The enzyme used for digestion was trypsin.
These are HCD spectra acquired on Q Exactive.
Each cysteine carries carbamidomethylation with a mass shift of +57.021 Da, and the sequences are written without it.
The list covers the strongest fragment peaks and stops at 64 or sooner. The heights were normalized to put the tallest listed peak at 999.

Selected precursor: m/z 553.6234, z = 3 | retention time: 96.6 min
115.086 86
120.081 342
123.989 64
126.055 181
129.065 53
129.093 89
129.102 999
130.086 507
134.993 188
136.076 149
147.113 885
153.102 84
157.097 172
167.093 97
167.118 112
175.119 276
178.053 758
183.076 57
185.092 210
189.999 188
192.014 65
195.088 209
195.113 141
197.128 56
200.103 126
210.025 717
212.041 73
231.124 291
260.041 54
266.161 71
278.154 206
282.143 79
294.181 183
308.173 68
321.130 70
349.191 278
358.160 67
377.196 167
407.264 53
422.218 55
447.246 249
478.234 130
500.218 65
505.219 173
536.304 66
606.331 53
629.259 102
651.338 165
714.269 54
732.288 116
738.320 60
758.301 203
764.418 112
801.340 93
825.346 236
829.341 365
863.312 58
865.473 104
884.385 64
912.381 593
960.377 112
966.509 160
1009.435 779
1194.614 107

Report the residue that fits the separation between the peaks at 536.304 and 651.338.
The residue mass of aspartate (D) is 115.027, which matches the gap of 115.034.

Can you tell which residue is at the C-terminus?
K, lysine.

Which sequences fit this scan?
AQKHPMTTLDELFK - confident, 99%

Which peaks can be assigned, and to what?
147.113 = y1; 294.181 = y2; 407.264 = y3; 536.304 = y4; 651.338 = y5; 764.418 = y6; 865.473 = y7; 966.509 = y8; 1194.614 = y10; 200.103 = b2; 129.102 = y1-18; 130.086 = y1-17; 183.076 = b2-17; 447.246 = b4-18; 358.160 = int. LDE; 120.081 = immonium F

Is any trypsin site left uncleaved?
Missed after K3; count 1.

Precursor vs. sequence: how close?
Error -0.8 ppm vs. calculated m/z 553.6239.